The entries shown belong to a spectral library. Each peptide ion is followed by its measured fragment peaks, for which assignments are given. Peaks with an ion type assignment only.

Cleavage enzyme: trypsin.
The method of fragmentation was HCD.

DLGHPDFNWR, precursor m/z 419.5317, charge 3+
159.091 3 W immonium
167.093 29 internal GH-CO
175.119 8 y1
185.092 1 internal PD-CO
195.087 64 internal GH
201.123 77 a2
213.087 4 internal PD
229.118 2 b2
308.170 5 internal LGH
344.172 3 y2-NH3
361.198 12 y2
407.167 1 internal GHPD
417.697 8 y6++
458.214 7 y3-NH3
474.200 4 internal PDFN
475.243 9 y3
477.225 1 y7-H2O++
514.743 4 y8++
605.284 4 y4-NH3
622.308 31 y4
720.314 2 y5-NH3
737.336 14 y5
817.363 9 y6-NH3
834.388 100 y6
Probability correct: 99%

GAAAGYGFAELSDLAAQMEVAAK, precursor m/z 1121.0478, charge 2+
200.103 47 b3
289.187 26 y3
328.164 21 b5
648.342 61 y6
677.308 33 b8-H2O
847.438 52 y8
918.470 59 y9
1031.557 31 y10
1146.585 24 y11
1233.603 100 y12
1475.744 56 y14
1546.768 79 y15
1547.780 82 y15 iso1
1750.873 54 y17
Probability correct: 99%

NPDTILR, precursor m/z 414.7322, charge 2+
175.119 66 y1
185.092 14 internal PD-CO
195.075 15 b2-NH3
213.086 15 internal PD
271.175 17 y2-NH3
288.202 100 y2
348.705 18 y6-H2O++
357.711 39 y6++
401.286 34 y3
502.334 74 y4
599.350 24 y5-H2O
617.361 89 y5
714.417 16 y6
Probability correct: 99%